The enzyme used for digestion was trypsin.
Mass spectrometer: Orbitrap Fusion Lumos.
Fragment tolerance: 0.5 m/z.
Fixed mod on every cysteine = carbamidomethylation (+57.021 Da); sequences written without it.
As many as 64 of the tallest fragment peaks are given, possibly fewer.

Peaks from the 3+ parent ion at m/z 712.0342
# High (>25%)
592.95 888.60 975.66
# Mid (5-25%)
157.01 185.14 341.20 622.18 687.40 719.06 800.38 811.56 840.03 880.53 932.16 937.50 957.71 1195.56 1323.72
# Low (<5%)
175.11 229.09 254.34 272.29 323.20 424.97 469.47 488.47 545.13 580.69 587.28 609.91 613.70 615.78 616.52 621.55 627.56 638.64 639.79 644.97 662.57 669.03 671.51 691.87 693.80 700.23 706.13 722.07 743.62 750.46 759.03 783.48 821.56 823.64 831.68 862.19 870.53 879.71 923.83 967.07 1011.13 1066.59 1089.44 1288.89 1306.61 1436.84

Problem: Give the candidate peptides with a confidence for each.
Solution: {"ALSSPGGQLQEEHLAQALER": "99%"}

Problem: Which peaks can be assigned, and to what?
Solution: 175.11: y1 | 488.47: y4 | 616.52: y5 | 687.40: y6 | 800.38: y7 | 937.50: y8 | 1066.59: y9 | 1195.56: y10 | 1323.72: y11 | 662.57: y11^2 | 1436.84: y12 | 719.06: y12^2 | 840.03: y15^2 | 888.60: y16^2 | 592.95: y16^3 | 932.16: y17^2 | 975.66: y18^2 | 185.14: b2 | 272.29: b3 | 341.20: b4-18 | 157.01: y1-18 or a2

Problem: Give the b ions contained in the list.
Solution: b2 and b3.

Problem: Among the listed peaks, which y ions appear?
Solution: y1, y4, y5, y6, y7, y8, y9, y10, y11, y12, y15, y16, y17 and y18.